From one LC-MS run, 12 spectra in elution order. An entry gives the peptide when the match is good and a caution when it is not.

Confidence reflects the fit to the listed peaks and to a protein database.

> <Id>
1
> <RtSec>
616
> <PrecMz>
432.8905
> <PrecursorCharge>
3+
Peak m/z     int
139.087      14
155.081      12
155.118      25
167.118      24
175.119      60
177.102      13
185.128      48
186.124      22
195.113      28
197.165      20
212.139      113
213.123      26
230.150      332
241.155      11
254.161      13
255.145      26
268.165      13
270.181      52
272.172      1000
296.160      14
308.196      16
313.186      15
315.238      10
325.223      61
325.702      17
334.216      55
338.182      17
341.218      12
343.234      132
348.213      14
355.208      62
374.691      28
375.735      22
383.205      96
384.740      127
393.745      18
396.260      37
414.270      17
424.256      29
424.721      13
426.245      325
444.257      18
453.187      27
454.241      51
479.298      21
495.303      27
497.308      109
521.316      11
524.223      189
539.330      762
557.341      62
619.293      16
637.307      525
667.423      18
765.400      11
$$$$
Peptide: GADGKTKIAT(+79.97)PR via the M+2 peak
Certainty: confident, 99%
Peak identities: 175.119 is y1 | 185.128 is internal IA | 186.124 is internal GK | 212.139 is internal KT-H2O | 230.150 is internal KT | 254.161 is y2-H2O | 255.145 is y2-NH3 | 272.172 is y2 | 325.223 is internal TKI-H2O | 334.216 is y6-H3PO4++ | 343.234 is internal TKI | 355.208 is y3-H3PO4 | 374.691 is y6-NH3++ | 383.205 is y6++ | 384.740 is y7-H3PO4++ | 414.270 is internal TKIA | 424.721 is y7-H2O++ | 426.245 is y4-H3PO4 | 453.187 is y3 | 524.223 is y4 | 539.330 is y5-H3PO4 | 619.293 is y5-H2O | 637.307 is y5 | 667.423 is y6-H3PO4 | 765.400 is y6

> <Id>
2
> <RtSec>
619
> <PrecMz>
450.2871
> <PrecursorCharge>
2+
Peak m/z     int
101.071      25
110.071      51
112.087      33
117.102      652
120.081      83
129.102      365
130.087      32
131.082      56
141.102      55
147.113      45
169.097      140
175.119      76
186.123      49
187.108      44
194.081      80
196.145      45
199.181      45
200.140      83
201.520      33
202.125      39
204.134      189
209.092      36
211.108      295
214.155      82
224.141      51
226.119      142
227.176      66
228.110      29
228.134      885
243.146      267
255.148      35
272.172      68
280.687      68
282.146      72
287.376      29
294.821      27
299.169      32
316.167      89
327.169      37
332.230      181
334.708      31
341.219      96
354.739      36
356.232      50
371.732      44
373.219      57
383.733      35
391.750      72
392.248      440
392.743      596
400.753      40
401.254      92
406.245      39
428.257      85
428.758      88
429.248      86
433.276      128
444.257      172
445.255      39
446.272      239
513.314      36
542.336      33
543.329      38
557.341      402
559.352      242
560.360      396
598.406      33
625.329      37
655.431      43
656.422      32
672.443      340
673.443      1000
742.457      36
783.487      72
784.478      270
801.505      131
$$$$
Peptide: VQIINK(+57.02)K
Certainty: possible, 55%
Other possibilities: VQIINKK(+57.02), unlikely, 15%
The fragments leave the site open.
Peak identities under the best match: 101.071 is Q immonium | 129.102 is y1-H2O | 130.087 is y1-NH3 | 147.113 is y1 | 200.140 is a2 | 211.108 is b2-NH3 | 228.134 is b2 | 332.230 is y2 | 341.219 is b3 | 400.753 is y6++ | 429.248 is y3-NH3 | 446.272 is y3 | 559.352 is y4 | 672.443 is y5

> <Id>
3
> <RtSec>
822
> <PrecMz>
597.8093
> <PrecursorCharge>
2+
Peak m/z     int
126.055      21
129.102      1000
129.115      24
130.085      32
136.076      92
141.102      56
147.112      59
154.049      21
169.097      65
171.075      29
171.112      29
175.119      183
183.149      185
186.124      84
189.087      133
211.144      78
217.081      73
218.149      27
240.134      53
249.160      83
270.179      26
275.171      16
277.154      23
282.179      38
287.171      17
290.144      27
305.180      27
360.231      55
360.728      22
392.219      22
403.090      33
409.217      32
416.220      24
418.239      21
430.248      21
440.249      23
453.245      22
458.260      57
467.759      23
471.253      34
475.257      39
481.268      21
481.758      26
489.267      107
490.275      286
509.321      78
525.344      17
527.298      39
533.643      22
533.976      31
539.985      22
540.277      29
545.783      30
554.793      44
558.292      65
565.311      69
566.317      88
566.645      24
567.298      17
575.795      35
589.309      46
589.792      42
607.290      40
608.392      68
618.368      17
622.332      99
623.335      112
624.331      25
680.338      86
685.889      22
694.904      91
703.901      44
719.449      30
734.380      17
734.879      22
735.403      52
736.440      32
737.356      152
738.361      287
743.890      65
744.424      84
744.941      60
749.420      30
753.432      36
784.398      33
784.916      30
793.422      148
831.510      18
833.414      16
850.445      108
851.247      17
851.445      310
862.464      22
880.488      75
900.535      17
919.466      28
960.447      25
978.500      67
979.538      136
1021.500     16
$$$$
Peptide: SEKLD(+57.02)FKDR
Certainty: unlikely, 30%
Other possibilities: SEKLDFK(+57.02)DR, unlikely, 10%
The fragments leave the site open.
Peak identities under the best match: 129.115 is R immonium | 175.119 is y1 | 189.087 is a2 | 217.081 is b2 | 290.144 is y2 | 418.239 is y3 | 440.249 is b4-H2O | 453.245 is b7++ | 458.260 is b4 | 545.783 is y8-NH3++ | 565.311 is y4 | 737.356 is y5 | 833.414 is y6-NH3 | 850.445 is y6

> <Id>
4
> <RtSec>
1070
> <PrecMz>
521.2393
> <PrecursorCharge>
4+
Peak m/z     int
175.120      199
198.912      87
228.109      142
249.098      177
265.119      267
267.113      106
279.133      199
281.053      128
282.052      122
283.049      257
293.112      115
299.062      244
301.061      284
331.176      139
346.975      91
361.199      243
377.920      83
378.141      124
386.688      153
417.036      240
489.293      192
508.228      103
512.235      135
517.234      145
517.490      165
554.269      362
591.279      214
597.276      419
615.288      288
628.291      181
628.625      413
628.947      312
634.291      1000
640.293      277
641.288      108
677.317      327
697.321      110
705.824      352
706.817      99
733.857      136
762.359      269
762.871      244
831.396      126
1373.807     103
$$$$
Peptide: YEEHLYERD(+57.02)EGDKWR
Certainty: unlikely, 20%
Other possibilities: YEEHLYERDE(+57.02)GDKWR, unlikely, 15%; YEEHLYE(+57.02)RDEGDKWR, unlikely, 15%; YEEH(+57.02)LYERDEGDKWR, unlikely, 10%
The fragments leave the site open.
Peak identities under the best match: 175.120 is y1 | 265.119 is a2 | 293.112 is b2 | 331.176 is y5++ | 361.199 is y2 | 386.688 is y6-H2O++ | 489.293 is y3 | 554.269 is y12+++ | 597.276 is y13+++ | 615.288 is y9-H2O++ | 640.293 is y14+++ | 697.321 is y10-NH3++ | 705.824 is y10++ | 762.359 is y11++

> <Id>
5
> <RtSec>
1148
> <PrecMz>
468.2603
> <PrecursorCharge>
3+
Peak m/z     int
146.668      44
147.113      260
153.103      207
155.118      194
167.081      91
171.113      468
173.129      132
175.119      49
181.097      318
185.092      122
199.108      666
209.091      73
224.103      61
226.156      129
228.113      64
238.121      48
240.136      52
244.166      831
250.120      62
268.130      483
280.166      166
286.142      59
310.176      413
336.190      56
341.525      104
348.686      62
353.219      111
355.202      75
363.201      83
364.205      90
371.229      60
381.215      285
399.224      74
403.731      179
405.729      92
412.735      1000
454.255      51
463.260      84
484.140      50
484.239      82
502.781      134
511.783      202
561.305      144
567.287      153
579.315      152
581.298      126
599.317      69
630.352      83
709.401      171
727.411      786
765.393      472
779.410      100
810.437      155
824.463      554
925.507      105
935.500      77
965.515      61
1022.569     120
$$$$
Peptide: TPS(-18.01)LPTPPTREPK
Certainty: possible, 60%
Other possibilities: T(-18.01)PSLPTPPTREPK, unlikely, 25%
The fragments leave the site open.
Peak identities under the best match: 147.113 is y1 | 167.081 is internal PS(-18.01) | 171.113 is a2 | 181.097 is b2-H2O | 199.108 is b2 | 226.156 is y2-H2O | 240.136 is a3 | 244.166 is y2 | 250.120 is b3-H2O | 268.130 is b3 | 280.166 is internal PS(-18.01)L | 353.219 is a4 | 355.202 is y3-H2O | 363.201 is b4-H2O | 364.205 is y6++ | 381.215 is b4 | 403.731 is y7-H2O++ | 412.735 is y7++ | 454.255 is y8-H2O++ | 463.260 is y8++ | 502.781 is y9-H2O++ | 511.783 is y9++ | 561.305 is b6-H2O | 579.315 is b6 | 630.352 is y5 | 709.401 is y6-H2O | 727.411 is y6 | 824.463 is y7 | 925.507 is y8 | 1022.569 is y9

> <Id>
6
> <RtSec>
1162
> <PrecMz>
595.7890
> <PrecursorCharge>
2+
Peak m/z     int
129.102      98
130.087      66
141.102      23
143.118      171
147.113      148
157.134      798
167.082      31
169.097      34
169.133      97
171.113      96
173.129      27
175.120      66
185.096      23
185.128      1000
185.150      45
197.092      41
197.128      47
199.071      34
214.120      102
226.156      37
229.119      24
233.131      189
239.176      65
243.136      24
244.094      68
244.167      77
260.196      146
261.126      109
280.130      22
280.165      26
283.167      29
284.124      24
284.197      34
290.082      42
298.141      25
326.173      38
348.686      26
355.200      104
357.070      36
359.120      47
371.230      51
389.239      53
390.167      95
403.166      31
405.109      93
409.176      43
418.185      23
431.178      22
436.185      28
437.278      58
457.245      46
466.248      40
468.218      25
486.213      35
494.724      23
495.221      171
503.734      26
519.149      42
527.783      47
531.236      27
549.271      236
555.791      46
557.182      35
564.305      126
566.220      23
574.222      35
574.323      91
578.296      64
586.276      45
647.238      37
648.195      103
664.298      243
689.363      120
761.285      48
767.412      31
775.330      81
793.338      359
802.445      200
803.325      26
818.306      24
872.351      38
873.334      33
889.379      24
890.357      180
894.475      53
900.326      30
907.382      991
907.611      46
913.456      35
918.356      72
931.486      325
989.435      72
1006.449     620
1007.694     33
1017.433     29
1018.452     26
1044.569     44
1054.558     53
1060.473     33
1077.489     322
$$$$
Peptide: LAVNEDC(+57.02)ELK
Certainty: confident, 99%
Peak identities: 129.102 is y1-H2O | 130.087 is y1-NH3 | 143.118 is internal AV-CO | 147.113 is y1 | 157.134 is a2 | 171.113 is internal AV | 185.128 is b2 | 214.120 is internal VN | 243.136 is internal EL | 244.094 is internal NE | 260.196 is y2 | 284.197 is b3 | 290.082 is internal C(+57.02)E | 359.120 is internal NED | 371.230 is y3-H2O | 389.239 is y3 | 403.166 is internal C(+57.02)EL | 405.109 is internal EDC(+57.02) | 494.724 is y8-H2O++ | 495.221 is y8-NH3++ | 503.734 is y8++ | 519.149 is internal NEDC(+57.02) | 549.271 is y4 | 664.298 is y5 | 775.330 is y6-H2O | 793.338 is y6 | 889.379 is y7-H2O | 890.357 is y7-NH3 | 907.382 is y7 | 1006.449 is y8 | 1077.489 is y9

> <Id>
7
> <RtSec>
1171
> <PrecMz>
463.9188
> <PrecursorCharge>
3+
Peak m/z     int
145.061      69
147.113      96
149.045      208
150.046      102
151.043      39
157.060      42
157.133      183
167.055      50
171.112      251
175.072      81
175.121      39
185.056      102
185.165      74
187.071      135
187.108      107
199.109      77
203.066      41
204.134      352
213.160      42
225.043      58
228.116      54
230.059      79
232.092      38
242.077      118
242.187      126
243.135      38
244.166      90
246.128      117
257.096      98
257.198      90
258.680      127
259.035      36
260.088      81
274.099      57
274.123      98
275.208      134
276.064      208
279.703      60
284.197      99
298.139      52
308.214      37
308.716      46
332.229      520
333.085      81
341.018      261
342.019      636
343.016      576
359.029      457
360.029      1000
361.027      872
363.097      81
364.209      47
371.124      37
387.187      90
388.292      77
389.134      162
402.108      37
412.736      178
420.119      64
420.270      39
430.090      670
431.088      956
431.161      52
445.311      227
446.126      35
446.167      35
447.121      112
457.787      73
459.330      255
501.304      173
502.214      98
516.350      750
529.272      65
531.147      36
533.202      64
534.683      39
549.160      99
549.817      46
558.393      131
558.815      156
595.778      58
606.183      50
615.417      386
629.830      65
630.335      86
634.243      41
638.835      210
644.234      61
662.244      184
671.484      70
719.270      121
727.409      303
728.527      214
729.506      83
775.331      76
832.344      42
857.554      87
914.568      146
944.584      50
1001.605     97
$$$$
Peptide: LC(+57.02)DSGELVAIKK(+57.02)
Certainty: possible, 40%
Other possibilities: LC(+57.02)DSGELVAIK(+57.02)K, unlikely, 20%; LC(+57.02)DSGE(+57.02)LVAIKK, unlikely, 10%
The fragments leave the site open.
Peak identities under the best match: 187.108 is y1-NH3 | 204.134 is y1 | 242.077 is internal DSG-H2O | 246.128 is a2 | 258.680 is y4++ | 260.088 is internal DSG | 274.123 is b2 | 284.197 is internal LVA | 308.214 is y5++ | 332.229 is y2 | 363.097 is internal C(+57.02)DS | 387.187 is internal SGEL | 420.119 is internal C(+57.02)DSG | 420.270 is y7-H2O++ | 445.311 is y3 | 457.787 is y8++ | 501.304 is y9++ | 516.350 is y4 | 533.202 is b5 | 549.817 is y10-H2O++ | 558.815 is y10++ | 615.417 is y5 | 629.830 is y11-H2O++ | 630.335 is y11-H2O++ iso1 | 638.835 is y11++ | 644.234 is b6-H2O | 662.244 is b6 | 775.331 is b7 | 857.554 is y7 | 914.568 is y8 | 1001.605 is y9

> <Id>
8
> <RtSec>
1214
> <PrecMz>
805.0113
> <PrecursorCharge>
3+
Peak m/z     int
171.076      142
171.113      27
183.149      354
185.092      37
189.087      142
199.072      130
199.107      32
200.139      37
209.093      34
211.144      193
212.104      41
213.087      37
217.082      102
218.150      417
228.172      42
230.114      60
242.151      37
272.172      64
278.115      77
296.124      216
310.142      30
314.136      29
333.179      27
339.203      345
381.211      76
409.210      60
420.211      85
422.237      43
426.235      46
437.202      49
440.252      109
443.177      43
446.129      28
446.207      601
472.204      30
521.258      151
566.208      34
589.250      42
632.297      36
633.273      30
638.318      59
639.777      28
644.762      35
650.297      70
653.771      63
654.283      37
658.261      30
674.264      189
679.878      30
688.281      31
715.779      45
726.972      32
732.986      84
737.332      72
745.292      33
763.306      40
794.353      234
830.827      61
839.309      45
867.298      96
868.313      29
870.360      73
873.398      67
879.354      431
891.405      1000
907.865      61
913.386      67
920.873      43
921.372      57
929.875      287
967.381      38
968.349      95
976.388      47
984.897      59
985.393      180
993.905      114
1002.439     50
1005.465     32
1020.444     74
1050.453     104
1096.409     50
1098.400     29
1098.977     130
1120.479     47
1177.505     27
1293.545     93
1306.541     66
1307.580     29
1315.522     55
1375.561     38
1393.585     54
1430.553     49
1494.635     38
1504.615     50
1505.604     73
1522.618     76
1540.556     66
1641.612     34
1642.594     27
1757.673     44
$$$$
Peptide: ESPLQTPTEDGSEEPGSETSDAK and a sodium ion in place of a proton (+21.982 Da), position not fixed by the fragments
Certainty: probable, 90%
Peak identities: 171.113 is internal TP-CO | 183.149 is internal PL-CO | 185.092 is internal SP | 189.087 is a2 | 199.072 is b2-H2O | 199.107 is internal TP | 200.139 is y2-H2O | 211.144 is internal PL | 212.104 is internal QT-H2O | 217.082 is b2 | 218.150 is y2 | 230.114 is internal QT | 242.151 is internal LQ | 296.124 is b3-H2O | 314.136 is b3 | 333.179 is y3 | 339.203 is internal PLQ | 409.210 is b4-H2O | 420.211 is y4 | 426.235 is internal SPLQ | 437.202 is y9-H2O++ | 440.252 is internal PLQT | 443.177 is internal SEEP | 446.207 is y9++ | 472.204 is internal PGSET | 521.258 is y5 | 632.297 is y6-H2O | 633.273 is y6-NH3 | 638.318 is b6-H2O | 650.297 is y6 | 715.779 is y14++ | 732.986 is y21+++ | 737.332 is y7 | 794.353 is y8 | 830.827 is y16++ | 873.398 is y9-H2O | 879.354 is y17++ | 891.405 is y9 | 920.873 is y18-H2O++ | 921.372 is y18-NH3++ | 929.875 is y18++ | 984.897 is y19-H2O++ | 985.393 is y19-NH3++ | 993.905 is y19++ | 1002.439 is y10-H2O | 1020.444 is y10 | 1050.453 is y20++ | 1098.977 is y21++ | 1120.479 is b10 | 1177.505 is b11 | 1293.545 is y13 | 1375.561 is b13-H2O | 1393.585 is b13 | 1430.553 is y14 | 1504.615 is b14-H2O | 1505.604 is b14-NH3 | 1522.618 is b14

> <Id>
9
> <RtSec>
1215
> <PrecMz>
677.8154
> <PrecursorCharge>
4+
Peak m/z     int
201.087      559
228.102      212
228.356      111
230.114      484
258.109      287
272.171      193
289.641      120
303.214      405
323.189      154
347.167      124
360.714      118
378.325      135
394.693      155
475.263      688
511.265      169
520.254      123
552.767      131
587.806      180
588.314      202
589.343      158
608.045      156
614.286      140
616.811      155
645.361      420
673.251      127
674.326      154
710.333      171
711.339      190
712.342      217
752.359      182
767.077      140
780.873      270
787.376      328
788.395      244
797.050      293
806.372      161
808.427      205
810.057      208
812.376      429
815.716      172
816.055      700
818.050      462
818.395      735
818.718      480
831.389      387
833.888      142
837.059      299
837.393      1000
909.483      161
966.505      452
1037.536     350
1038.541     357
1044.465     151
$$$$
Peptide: (+57.02)-AEPRQEFEVM(+15.99)EDHAGTYGLGDRK
Certainty: possible, 50%
Other possibilities: AEPRQEFE(+57.02)VM(+15.99)EDHAGTYGLGDRK, unlikely, 10%; AE(+57.02)PRQEFEVM(+15.99)EDHAGTYGLGDRK, unlikely, 5%
The fragments leave the site open.
Peak identities under the best match: 230.114 is a2 | 258.109 is b2 | 303.214 is y2 | 323.189 is y6++ | 475.263 is y4 | 511.265 is b4 | 587.806 is y11++ | 645.361 is y6 | 787.376 is internal PRQEFE | 808.427 is y7 | 909.483 is y8 | 966.505 is y9 | 1037.536 is y10 | 1038.541 is y10 iso1 | 1044.465 is b8

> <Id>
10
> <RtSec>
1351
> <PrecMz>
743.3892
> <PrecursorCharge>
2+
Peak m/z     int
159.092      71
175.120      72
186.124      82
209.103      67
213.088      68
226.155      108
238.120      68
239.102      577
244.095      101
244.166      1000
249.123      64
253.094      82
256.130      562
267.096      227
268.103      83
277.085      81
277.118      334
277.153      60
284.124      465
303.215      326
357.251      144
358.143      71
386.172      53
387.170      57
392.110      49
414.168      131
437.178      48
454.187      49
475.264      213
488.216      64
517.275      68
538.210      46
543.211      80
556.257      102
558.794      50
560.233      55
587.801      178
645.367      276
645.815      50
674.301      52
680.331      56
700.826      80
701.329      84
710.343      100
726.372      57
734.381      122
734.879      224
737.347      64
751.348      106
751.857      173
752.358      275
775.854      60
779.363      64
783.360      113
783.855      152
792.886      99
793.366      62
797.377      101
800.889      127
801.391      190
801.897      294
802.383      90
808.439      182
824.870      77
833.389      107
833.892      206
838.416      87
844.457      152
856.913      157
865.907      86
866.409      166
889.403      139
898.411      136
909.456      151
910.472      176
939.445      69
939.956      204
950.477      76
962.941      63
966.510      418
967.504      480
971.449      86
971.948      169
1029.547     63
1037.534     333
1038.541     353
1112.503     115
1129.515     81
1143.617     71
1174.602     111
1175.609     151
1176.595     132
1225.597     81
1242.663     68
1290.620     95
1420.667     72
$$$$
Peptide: QDVNK(+57.02)TAWELPK
Certainty: unlikely, 35%
Peak identities: 159.092 is W immonium | 226.155 is y2-H2O | 244.095 is b2 | 244.166 is y2 | 357.251 is y3 | 556.257 is b9-H2O++ | 734.381 is parent-H2O++ | 734.879 is parent-NH3++ | 797.377 is b7-NH3 | 844.457 is y7 | 1112.503 is b9-NH3 | 1129.515 is b9 | 1143.617 is y9 | 1225.597 is b10-NH3

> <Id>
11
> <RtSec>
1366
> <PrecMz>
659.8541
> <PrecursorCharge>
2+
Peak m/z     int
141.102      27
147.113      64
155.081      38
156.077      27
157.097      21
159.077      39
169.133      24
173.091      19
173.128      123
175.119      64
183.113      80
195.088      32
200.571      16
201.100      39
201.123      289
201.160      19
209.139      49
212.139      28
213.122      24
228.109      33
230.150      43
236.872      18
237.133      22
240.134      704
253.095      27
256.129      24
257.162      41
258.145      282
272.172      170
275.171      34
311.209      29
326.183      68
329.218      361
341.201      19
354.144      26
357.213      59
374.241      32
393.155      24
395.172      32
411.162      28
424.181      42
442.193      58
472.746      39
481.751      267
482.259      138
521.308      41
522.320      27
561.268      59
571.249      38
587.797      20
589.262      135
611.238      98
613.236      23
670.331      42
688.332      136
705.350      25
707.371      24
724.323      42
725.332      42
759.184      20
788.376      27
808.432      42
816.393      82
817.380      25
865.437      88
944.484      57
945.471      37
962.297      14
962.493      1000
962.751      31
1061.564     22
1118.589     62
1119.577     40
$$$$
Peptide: VTGVPGTE(+57.02)FVQK
Certainty: probable, 90%
Peak identities: 147.113 is y1 | 155.081 is internal PG | 157.097 is internal GV | 159.077 is internal TG | 173.128 is a2 | 183.113 is b2-H2O | 201.123 is b2 | 230.150 is a3 | 240.134 is b3-H2O | 256.129 is internal PGT | 257.162 is y2-H2O | 258.145 is b3 | 275.171 is y2 | 329.218 is a4 | 357.213 is b4 | 374.241 is y3 | 442.193 is internal PGTE(+57.02) | 472.746 is y8-H2O++ | 481.751 is y8++ | 521.308 is y4 | 561.268 is internal E(+57.02)FVQ | 589.262 is internal PGTE(+57.02)F | 688.332 is internal PGTE(+57.02)FV | 707.371 is y5 | 865.437 is y7 | 944.484 is y8-H2O | 945.471 is b9 | 962.493 is y8 | 1061.564 is y9 | 1118.589 is y10

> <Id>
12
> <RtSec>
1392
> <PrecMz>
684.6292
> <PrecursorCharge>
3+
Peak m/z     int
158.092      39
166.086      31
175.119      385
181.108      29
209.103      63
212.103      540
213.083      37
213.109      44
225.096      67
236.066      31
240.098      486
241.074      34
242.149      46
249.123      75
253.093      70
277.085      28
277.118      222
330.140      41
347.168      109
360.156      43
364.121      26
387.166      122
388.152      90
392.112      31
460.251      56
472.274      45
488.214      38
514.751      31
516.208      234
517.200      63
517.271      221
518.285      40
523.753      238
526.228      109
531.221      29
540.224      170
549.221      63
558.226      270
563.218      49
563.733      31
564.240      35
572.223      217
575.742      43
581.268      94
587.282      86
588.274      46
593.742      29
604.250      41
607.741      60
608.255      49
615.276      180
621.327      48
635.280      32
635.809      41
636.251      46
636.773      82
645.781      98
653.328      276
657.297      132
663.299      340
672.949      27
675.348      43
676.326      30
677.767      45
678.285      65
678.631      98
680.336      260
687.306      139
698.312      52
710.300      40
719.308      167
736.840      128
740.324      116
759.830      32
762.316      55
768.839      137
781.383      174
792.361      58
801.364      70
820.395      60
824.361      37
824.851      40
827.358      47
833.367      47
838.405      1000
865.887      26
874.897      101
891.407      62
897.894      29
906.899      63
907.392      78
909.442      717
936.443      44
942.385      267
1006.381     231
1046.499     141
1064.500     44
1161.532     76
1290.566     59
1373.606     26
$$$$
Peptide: QEFE(-18.01)VM(+15.99)EDHAGTYGLGDR
Certainty: possible, 60%
Other possibilities: QE(-18.01)FEVM(+15.99)EDHAGTYGLGDR, unlikely, 25%
The fragments leave the site open.
Peak identities under the best match: 158.092 is y1-NH3 | 175.119 is y1 | 181.108 is internal HA-CO | 209.103 is internal HA | 225.096 is internal DH-CO | 240.098 is b2-H2O | 249.123 is internal EF-CO | 253.093 is internal DH | 277.085 is internal M(+15.99)E | 277.118 is internal EF | 330.140 is y3-NH3 | 347.168 is y3 | 387.166 is b3-H2O | 388.152 is b3-NH3 | 392.112 is internal M(+15.99)ED | 460.251 is y4 | 488.214 is a4 | 514.751 is y10-H2O++ | 516.208 is b4 | 517.271 is y5 | 523.753 is y10++ | 563.218 is b9-H2O++ | 572.223 is b9++ | 581.268 is y11++ | 587.282 is a5 | 607.741 is b10++ | 615.276 is b5 | 636.251 is b11++ | 645.781 is y12++ | 663.299 is parent-CH4SO+++ | 677.767 is b12-H2O++ | 678.631 is parent-H2O+++ | 680.336 is y6 | 687.306 is y13-CH4SO++ | 698.312 is b6-CH4SO | 710.300 is y13-H2O++ | 719.308 is y13++ | 736.840 is y14-CH4SO++ | 759.830 is y14-H2O++ | 762.316 is b6 | 768.839 is y14++ | 781.383 is y7 | 792.361 is y15-CH4SO++ | 820.395 is y8-H2O | 824.361 is y15++ | 827.358 is b7-CH4SO | 838.405 is y8 | 865.887 is y16-CH4SO++ | 897.894 is y16++ | 909.442 is y9 | 942.385 is b8-CH4SO | 1006.381 is b8 | 1046.499 is y10 | 1161.532 is y11 | 1290.566 is y12 | 1373.606 is y13-CH4SO

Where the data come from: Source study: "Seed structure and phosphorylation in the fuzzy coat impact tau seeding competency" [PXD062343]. Sample from Homo sapiens. The study asks how tau filament core structure and phosphorylation of the disordered fuzzy coat affect tau seeding in primary neurons and mice. For the proteomics part, tau was phosphorylated in vitro with single kinases (CK1 delta, GSK3 beta, SAPK4) or a combination of all three. Excised gel bands were analysed by LC-MS/MS to map phosphorylation sites against untreated tau, with one run per treatment. Experimental condition: treatment: GSK3 beta + SAPK4 (MAPK13) + CK1 delta kinases. Digested with trypsin. Peptides were fragmented with HCD and the spectra were recorded on Orbitrap Exploris 480.